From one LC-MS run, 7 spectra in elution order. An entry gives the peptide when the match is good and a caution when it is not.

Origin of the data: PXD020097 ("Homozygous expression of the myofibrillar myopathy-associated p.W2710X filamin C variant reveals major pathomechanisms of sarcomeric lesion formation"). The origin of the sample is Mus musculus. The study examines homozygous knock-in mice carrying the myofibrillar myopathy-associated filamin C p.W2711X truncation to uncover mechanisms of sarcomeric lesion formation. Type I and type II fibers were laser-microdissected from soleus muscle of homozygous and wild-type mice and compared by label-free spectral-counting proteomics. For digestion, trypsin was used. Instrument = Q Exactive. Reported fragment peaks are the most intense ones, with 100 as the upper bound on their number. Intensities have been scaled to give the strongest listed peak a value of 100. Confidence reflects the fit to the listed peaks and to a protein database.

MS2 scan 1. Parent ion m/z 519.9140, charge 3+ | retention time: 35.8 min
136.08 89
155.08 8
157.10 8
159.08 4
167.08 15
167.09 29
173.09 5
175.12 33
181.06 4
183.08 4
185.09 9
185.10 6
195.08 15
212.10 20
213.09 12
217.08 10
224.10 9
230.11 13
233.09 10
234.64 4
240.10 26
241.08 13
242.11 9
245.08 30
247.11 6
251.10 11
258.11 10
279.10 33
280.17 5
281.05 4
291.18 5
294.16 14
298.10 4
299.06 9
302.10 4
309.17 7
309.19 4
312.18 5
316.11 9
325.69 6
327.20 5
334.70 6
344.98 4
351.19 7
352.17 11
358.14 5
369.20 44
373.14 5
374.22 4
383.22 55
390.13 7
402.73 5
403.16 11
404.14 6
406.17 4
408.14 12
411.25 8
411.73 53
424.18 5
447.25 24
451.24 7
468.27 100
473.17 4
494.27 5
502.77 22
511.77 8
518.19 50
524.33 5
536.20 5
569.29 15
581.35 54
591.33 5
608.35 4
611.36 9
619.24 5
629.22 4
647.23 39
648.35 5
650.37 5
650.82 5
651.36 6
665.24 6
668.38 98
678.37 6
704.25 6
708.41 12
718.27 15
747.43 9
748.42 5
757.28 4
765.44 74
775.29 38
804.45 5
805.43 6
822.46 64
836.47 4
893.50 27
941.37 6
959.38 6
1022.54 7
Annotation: y1 (175.12); y2 (369.20); y2++ (185.10); y3 (468.27); y3++ (234.64); y4 (581.35); y4++ (291.18); y5 (668.38); y5++ (334.70); y6 (765.44); y6++ (383.22); y7 (822.46); y7++ (411.73); y8 (893.50); y8++ (447.25); y9 (1022.54); y9++ (511.77); y10++ (569.29); y11++ (650.82); b2 (258.11); b4 (536.20); b5 (665.24); y2-H2O (351.19); y2-NH3 (352.17); y3-NH3 (451.24); y5-H2O (650.37); y5-NH3 (651.36); y5-H2O++ (325.69); y6-H2O (747.43); y6-H2O++ (374.22); y7-H2O (804.45); y7-NH3 (805.43); y7-H2O++ (402.73); y9-H2O++ (502.77); b2-H2O (240.10); b2-NH3 (241.08); b3-H2O (403.16); b3-NH3 (404.14); b4-H2O (518.19); b5-H2O (647.23); b6-H2O (718.27); b7-H2O (775.29); b9-H2O (959.38); a2 (230.11); int GP (155.08); int PS-CO (157.10); int PS-H2O (167.08); int PS (185.09); int DE-CO (217.08); int GPS-H2O (224.10); int GPS (242.11); int DE (245.08); int YD-CO (251.10); int YD (279.10); int VH[Carbamidomethyl] (294.16); int DEA-H2O (298.10); int DEA (316.11); int DEAG (373.14); int EYD-H2O (390.13); int EYD (408.14); int SIVH[Carbamidomethyl] (494.27); int PSIVH[Carbamidomethyl] (591.33); imm(Y) (136.08)
Peptide: QEYDEAGPSIVH[Carbamidomethyl]R
Posterior probability: 90%
Not ruled out: none found
Elemental formula: C66H100N20O24; Order not fixed by the main ion series: Q1-E2

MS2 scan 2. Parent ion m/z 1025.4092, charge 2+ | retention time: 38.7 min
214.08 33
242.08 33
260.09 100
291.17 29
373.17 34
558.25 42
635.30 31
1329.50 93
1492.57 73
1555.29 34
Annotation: y3 (291.17); y6 (635.30); y12 (1329.50); y13 (1492.57); b2 (260.09); b3 (373.17); b5 (558.25); b2-H2O (242.08)
Peptide: [Carbamidomethyl]-SDIGQYTC[Carbamidomethyl]DC[Carbamidomethyl]GTDQTSGK
Posterior probability: 40%
Not ruled out: none of these (prob. 60%)

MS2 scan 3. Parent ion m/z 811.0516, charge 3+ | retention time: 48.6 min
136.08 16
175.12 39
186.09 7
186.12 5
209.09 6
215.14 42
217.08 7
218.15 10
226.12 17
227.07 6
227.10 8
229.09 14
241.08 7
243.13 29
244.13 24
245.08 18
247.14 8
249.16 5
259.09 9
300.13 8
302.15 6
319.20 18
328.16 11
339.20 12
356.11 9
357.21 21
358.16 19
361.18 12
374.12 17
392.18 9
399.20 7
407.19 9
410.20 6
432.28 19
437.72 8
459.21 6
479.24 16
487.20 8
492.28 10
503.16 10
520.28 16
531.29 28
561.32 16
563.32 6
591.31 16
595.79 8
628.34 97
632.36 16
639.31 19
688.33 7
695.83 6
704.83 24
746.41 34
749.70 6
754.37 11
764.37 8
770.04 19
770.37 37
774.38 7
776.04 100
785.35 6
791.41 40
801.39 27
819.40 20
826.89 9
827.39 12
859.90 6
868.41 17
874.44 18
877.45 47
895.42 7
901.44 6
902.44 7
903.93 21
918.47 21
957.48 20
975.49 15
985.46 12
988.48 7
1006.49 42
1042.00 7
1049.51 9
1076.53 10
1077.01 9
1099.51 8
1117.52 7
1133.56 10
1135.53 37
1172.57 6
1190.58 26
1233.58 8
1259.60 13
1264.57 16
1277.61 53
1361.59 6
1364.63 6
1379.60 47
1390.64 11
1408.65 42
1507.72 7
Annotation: no ion series assigned
Peptide: unidentified

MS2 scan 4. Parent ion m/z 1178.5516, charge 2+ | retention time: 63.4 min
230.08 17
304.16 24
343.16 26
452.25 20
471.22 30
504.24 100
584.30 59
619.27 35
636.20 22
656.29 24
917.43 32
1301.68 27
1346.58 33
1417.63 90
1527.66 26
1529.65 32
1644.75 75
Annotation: y2 (304.16); y4 (504.24); y5 (619.27); y8 (917.43); y11 (1346.58); y12 (1417.63); y14 (1644.75); b2 (230.08); b3 (343.16); b4 (471.22); b5 (584.30); y13-H2O (1527.66)
Peptide: NDLQLQVQAE[Carbamidomethyl]QDNLADAEER
Posterior probability: 40%
Not ruled out: NDLQLQVQAEQD[Carbamidomethyl]NLADAEER (prob. 30%); none of these (prob. 30%)

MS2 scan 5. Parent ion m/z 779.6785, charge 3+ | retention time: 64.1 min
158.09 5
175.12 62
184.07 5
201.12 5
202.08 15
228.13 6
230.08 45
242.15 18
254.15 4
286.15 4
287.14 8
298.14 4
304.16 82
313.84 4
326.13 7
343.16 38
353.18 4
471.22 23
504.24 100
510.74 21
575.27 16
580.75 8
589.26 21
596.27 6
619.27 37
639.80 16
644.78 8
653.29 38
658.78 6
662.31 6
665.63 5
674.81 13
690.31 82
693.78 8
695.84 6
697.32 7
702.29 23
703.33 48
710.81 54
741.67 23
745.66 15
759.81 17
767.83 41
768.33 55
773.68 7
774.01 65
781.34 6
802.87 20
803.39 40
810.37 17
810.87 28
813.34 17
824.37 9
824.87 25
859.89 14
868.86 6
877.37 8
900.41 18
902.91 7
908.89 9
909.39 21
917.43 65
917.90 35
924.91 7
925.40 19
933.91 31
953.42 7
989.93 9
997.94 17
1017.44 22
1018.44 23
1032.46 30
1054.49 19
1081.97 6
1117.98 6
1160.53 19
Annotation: y1 (175.12); y2 (304.16); y4 (504.24); y5 (619.27); y6 (690.31); y7 (803.39); y8 (917.43); y9 (1032.46); y10 (1160.53); y14++ (813.34); y15++ (877.37); y16++ (933.91); y17++ (997.94); y17+++ (665.63); y18++ (1054.49); y18+++ (703.33); y19+++ (741.67); b2 (230.08); b3 (343.16); b4 (471.22); y1-NH3 (158.09); y2-H2O (286.15); y2-NH3 (287.14); y8-NH3 (900.41); y15-NH3++ (868.86); y16-H2O++ (924.91); y16-NH3++ (925.40); b3-NH3 (326.13); a2 (202.08); parent-H2O+++ (773.68); parent-NH3+++ (774.01); int QV (228.13); int LQ (242.15)
Peptide: NDLQLQVQAEQDNLADAEER and a calcium ion in place of two protons (+37.947 Da), position not fixed by the fragments
Posterior probability: 90%
Not ruled out: none found
Protein match: Myosin-7 (Myh7, Q91Z83)

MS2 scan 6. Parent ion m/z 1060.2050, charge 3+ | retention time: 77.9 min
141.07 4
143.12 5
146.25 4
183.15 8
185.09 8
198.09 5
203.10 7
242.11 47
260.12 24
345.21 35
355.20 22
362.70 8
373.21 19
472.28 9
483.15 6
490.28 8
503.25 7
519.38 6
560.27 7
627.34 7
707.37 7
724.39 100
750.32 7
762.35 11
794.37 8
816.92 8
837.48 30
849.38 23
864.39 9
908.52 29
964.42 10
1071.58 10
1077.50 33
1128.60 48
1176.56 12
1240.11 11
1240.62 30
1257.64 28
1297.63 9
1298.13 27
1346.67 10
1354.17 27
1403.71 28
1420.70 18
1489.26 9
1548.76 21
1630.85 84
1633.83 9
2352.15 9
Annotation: y4 (490.28); y5 (627.34); y6 (724.39); y6++ (362.70); y7 (837.48); y8 (908.52); y9 (1071.58); y10 (1128.60); y11 (1257.64); y12 (1420.70); y14 (1630.85); y23++ (1240.11); y24++ (1297.63); y25++ (1354.17); y26++ (1403.71); b2 (203.10); b3 (260.12); b4 (373.21); b5 (472.28); b16 (1548.76); y6-NH3 (707.37); y11-NH3 (1240.62); b2-H2O (185.09); b3-H2O (242.11); b4-H2O (355.20); a4 (345.21); int PIYE (503.25); int PIYEG (560.27); y24++ M+1 (1298.13)
Peptide: TTGIVLDSGD[Dehydrated]GVTHNVPIYEGYALPHAIMR
Posterior probability: 70%
Not ruled out: TTGIVLDS[Dehydrated]GDGVTHNVPIYEGYALPHAIMR (prob. 10%); TTGIVLDSGDGVT[Dehydrated]HNVPIYEGYALPHAIMR (prob. 5%); none of these (prob. 15%)

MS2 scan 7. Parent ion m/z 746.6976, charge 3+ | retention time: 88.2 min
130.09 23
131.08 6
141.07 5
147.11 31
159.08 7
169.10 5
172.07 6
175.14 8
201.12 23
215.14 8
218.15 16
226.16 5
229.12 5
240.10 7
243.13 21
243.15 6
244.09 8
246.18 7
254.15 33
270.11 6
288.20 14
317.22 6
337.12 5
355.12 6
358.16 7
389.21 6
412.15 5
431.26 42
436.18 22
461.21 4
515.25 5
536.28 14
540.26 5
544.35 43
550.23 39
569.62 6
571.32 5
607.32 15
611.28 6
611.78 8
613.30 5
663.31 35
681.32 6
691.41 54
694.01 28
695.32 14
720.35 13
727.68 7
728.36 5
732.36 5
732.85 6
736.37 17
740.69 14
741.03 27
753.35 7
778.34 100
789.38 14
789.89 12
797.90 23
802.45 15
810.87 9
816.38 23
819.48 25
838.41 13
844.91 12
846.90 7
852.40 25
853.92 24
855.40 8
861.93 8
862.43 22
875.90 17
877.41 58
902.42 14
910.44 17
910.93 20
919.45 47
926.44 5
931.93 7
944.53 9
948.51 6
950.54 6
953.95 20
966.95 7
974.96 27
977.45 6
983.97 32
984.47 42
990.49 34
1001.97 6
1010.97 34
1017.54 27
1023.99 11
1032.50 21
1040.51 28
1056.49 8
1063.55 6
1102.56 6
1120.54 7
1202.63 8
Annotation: no ion series assigned
Peptide: no peptide assigned